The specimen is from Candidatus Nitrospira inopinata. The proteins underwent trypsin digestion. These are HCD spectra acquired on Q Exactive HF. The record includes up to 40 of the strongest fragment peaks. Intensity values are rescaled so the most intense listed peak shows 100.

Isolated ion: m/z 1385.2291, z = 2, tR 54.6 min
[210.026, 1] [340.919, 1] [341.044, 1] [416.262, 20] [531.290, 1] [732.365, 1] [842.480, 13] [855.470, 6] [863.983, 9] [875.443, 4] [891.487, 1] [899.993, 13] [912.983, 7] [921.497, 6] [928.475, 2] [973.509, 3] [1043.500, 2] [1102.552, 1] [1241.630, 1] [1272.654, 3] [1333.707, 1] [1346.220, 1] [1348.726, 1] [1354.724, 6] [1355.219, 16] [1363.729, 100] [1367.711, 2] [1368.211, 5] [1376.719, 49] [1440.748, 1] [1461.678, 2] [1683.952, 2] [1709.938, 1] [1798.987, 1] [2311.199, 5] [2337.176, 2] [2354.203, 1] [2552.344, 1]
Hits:
1. SVLGQSQLDDLLAK[Carbamyl]REQINSDLQR, 30%
Annotated peaks: 1376.719 [precursor-17(2+)], 416.262 [y3], 863.983 [y14(2+)], 912.983 [y15-17(2+)], 921.497 [y15(2+)], 855.470 [y14-17(2+)], 973.509 [y8], 1043.500 [b10], 2337.176 [b21-17], 928.475 [b9], 1102.552 [y9], 1241.630 [y10-17], 2354.203 [b21], 1709.938 [y14-17], 531.290 [y4], 732.365 [y6]